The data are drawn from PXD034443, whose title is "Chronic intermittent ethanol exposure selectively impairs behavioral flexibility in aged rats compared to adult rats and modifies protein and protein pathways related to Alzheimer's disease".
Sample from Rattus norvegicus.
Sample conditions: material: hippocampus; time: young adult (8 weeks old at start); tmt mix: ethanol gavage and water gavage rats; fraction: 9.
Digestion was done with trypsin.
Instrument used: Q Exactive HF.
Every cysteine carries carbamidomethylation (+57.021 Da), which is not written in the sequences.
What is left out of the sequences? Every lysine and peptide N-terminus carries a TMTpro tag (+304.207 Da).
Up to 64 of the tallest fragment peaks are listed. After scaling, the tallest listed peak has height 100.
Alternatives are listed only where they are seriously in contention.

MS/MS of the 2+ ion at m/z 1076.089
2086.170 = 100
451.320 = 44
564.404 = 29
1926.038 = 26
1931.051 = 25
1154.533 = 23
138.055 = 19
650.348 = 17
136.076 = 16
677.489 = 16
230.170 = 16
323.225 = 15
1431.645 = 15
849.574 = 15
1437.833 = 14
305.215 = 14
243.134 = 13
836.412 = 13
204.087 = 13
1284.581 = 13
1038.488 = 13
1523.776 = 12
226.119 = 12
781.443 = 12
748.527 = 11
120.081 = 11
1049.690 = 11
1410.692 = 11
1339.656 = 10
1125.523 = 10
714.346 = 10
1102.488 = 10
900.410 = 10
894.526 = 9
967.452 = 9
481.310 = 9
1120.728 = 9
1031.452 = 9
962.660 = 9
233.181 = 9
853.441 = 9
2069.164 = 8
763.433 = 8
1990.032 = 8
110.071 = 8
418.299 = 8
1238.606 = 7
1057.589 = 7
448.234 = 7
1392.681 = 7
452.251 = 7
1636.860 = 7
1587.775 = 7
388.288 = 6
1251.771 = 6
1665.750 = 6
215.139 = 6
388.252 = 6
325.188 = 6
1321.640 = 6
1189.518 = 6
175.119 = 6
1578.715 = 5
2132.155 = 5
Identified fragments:
y1 +K 451.320
y2 +L 564.404
y3 +I 677.489
y4 +A 748.527
y5 +T 849.574
y6 +L 962.660
y7 +S 1049.690
y8 +A 1120.728
y9 +M 1251.771
y11 +GE 1437.833
b1 +M[Oxidation] 452.251
b3 +FD 714.346
b5 +GE 900.410
b6 +M 1031.452
b7 +A 1102.488
b8 +S 1189.518
b12 1587.775
b3-CH4SO 650.348
b5-CH4SO 836.412
b6-CH4SO 967.452
b7-CH4SO 1038.488
b8-CH4SO 1125.523
b9-CH4SO 1238.606
b10-CH4SO 1339.656
b11-CH4SO 1410.692
b12-CH4SO 1523.776
b13-CH4SO 1636.860
F immonium 120.081
whole tag 305.215
First choice: M[Oxidation]FDGEMASLTAILK (99%)
Elemental formula: C83[13C]14H161N17[15N]4O28S2
Explained intensity: 43%
Backbone bonds with an ion: 11 of 13
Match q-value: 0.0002
From protein: protein-ribulosamine 3-kinase (Fn3krp, F7F739)
Location: 577-590
Protein's organism: Rattus norvegicus
Measured neutral mass: 2150.163 Da
Residues whose order the peaks leave open: F2-D3, G4-E5